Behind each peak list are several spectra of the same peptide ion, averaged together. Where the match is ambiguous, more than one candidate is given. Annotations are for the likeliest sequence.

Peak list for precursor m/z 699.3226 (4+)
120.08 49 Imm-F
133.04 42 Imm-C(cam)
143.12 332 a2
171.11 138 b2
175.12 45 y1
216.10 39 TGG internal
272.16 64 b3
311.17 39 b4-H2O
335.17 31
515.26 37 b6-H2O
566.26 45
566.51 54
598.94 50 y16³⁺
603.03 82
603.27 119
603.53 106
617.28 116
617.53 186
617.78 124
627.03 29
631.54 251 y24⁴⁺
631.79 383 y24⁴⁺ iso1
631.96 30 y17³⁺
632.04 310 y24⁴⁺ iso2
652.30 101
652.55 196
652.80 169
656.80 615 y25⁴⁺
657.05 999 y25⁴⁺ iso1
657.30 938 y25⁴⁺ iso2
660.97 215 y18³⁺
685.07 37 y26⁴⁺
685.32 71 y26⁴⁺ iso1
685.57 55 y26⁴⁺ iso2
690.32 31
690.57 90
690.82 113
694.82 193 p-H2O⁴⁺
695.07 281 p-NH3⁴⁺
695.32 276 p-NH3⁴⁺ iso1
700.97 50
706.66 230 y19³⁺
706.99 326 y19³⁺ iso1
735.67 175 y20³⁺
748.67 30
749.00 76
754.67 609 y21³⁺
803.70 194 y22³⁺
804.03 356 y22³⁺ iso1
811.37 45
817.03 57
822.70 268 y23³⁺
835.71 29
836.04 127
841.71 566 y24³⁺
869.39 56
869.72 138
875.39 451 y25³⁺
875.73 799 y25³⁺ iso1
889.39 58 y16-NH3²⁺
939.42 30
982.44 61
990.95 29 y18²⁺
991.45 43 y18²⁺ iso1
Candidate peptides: {"GLTGGFGSHSVC[Carbamidomethyl]GGFRAGSC[Carbamidomethyl]GRSFGYR": 0.90}
Elemental formula: C118H176N40O36S2
Share of listed intensity explained: 81%
Backbone bonds with an ion: 12 of 26
Stretches of unproven order: C12-Y26

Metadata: The material is from Homo sapiens. Fragmentation | HCD.